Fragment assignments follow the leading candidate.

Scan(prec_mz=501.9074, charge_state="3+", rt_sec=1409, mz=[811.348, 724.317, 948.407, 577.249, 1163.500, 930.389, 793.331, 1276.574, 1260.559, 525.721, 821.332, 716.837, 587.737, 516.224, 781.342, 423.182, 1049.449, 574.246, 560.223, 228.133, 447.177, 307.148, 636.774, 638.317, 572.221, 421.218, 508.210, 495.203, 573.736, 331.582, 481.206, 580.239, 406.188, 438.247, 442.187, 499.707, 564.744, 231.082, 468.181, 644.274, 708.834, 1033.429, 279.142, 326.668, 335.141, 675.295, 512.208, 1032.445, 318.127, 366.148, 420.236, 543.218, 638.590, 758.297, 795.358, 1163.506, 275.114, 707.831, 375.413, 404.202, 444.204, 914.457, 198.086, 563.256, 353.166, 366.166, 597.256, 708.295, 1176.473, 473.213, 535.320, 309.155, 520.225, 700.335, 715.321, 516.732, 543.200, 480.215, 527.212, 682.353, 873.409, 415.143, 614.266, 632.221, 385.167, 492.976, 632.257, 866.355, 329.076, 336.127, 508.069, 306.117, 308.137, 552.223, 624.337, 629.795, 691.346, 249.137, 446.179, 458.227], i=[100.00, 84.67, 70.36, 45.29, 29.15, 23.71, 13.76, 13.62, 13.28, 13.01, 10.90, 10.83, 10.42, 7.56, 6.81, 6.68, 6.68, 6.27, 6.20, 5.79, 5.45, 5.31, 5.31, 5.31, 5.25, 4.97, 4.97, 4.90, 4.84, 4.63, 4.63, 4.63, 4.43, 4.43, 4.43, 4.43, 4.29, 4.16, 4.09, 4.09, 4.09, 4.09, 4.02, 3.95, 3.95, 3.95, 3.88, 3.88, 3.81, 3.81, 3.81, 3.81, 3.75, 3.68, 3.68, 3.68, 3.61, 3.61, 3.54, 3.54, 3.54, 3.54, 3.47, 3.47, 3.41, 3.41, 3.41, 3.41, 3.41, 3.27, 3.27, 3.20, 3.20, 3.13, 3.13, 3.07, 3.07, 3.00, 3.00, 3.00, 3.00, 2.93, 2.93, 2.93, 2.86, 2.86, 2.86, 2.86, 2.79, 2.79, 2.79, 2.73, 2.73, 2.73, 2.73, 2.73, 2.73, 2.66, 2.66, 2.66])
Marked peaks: {"b3": 228.133, "y3-NH3": 446.179, "int THSF": 473.213, "y9-H2O++": 516.224, "y4": 520.225, "y5-NH3": 560.223, "y10-NH3++": 573.736, "y5": 577.249, "y11-H2O++": 629.795, "y13-H2O++": 707.831, "y13++": 716.837, "y6": 724.317, "y7-H2O": 793.331, "y7": 811.348, "y8-H2O": 930.389, "y8": 948.407, "y9": 1049.449, "y10": 1163.500, "y11": 1276.574}
Sequence: AGVINTHSFGGQC(+57.02)R, 99%
Modifications: carbamidomethylation on C13
Chemical formula: C62H98N22O20S
Mass error: -3.0 ppm
Cleavages seen: 9 of 13
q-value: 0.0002
Stretches of unproven order: G2-V3, G11-R14

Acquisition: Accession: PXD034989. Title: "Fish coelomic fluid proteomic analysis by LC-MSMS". The study characterises the proteome of rainbow trout coelomic fluid and looks for proteins that explain why salmonid eggs stay viable after ovulation. Coelomic fluid from three salmonid species was compared with ovarian fluid from non-salmonid fishes. Rainbow trout coelomic fluid was also fractionated by gel filtration and anion exchange, and the fractions that preserved egg viability were analysed. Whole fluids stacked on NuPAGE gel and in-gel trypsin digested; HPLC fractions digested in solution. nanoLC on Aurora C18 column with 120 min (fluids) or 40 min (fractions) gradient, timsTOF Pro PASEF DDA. The peptides result from digestion with trypsin. The measurements were made on timsTOF Pro.